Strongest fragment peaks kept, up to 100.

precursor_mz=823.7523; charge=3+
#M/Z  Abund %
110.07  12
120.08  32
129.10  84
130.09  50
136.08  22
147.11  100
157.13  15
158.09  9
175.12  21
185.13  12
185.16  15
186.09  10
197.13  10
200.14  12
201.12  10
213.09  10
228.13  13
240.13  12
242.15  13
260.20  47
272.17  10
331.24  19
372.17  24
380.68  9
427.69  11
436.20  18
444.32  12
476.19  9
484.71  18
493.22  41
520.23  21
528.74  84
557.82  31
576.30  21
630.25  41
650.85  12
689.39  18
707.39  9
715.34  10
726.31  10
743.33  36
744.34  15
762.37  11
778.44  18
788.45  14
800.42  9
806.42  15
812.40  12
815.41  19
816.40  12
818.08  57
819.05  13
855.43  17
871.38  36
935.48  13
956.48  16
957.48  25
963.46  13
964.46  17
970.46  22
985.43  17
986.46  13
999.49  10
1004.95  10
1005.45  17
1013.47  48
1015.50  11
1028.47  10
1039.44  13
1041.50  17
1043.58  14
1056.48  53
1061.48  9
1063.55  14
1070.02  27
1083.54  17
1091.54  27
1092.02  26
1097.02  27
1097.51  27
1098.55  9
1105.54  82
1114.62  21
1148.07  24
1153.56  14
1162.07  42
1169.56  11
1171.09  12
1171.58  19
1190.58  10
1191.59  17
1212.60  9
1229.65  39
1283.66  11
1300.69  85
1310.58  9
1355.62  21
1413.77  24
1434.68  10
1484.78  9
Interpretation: unknown

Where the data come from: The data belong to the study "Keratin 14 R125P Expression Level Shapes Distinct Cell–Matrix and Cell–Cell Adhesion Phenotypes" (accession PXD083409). Derived from Homo sapiens. Sample conditions: material: integrin adhesion complexes from keratinocytes; time: 72 h culture; extract: DTBP-crosslinked integrin adhesion complex isolation, in-gel trypsin digestion. The digestion used trypsin. Data acquired on Q Exactive HF.